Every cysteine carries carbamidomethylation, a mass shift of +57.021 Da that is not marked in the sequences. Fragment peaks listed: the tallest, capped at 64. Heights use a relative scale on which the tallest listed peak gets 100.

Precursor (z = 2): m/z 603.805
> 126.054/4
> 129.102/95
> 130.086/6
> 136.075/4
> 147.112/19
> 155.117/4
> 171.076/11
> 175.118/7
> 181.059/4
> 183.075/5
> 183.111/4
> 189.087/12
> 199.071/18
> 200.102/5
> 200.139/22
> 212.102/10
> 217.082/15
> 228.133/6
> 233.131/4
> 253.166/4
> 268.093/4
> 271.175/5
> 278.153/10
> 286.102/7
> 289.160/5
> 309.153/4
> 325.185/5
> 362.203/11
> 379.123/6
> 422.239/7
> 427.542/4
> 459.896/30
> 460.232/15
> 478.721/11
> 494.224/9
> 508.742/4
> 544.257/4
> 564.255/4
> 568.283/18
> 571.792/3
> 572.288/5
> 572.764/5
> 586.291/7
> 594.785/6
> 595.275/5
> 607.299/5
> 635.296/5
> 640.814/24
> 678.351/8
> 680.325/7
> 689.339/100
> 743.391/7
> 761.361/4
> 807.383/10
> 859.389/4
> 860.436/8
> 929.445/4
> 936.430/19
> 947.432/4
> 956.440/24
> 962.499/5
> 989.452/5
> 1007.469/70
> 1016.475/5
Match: AKAEEALSEMK (confidence 99%)
Matched intensity: 40%; Backbone bonds with an ion: 8 of 10
Matched peaks: 147.112 is y1, 278.153 is y2, 494.224 is y4, 678.351 is y6, 807.383 is y7, 936.430 is y8, 1007.469 is y9, 568.283 is y10 2+, 200.139 is b2, 271.175 is b3, 929.445 is b9, 129.102 is y1-H2O, 130.086 is y1-NH3, 989.452 is y9-H2O, 183.111 is b2-NH3, 253.166 is b3-H2O
Likely also present: ESSEPPNLPSHASDAGSK, charge 3, m/z 603.94; its peaks: 217.082 is b2, 362.203 is y4, 635.296 is y7, 859.389 is y9, 956.440 is y10

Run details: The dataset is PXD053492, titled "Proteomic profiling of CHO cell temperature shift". organism=Cricetulus griseus. Recorded for this sample: strain: CHO-K1 (monoclonal antibody producing); material: cells; medium: SFM-II; treatment: temperature shift to 31 °C. Proteins were digested with trypsin. Recorded with HCD fragmentation (instrument: Orbitrap Eclipse).